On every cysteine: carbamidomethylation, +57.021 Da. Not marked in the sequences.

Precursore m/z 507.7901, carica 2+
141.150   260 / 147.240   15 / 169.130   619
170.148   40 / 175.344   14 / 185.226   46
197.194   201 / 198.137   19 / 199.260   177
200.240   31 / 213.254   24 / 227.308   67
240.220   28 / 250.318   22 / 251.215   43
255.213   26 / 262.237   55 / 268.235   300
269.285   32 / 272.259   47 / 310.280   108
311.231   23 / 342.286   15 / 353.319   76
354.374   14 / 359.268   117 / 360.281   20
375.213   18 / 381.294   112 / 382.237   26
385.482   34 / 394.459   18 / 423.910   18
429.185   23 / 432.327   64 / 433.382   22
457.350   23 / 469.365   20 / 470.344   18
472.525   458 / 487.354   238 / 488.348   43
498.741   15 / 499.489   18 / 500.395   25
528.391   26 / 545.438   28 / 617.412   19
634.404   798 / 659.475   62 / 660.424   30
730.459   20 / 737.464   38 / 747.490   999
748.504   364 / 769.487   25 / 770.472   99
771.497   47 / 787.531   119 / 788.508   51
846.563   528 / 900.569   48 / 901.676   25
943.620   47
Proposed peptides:
1) APVLFQSPR, 60%
2) none of these, 40%
Neutral mass: 1013.566 Da
Matched peaks: none made

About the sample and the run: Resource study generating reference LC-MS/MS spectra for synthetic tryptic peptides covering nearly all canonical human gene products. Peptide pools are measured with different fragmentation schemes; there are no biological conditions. Sample details: run type: standard. MS/MS fragmentation: HCD. Source: synthetic peptides.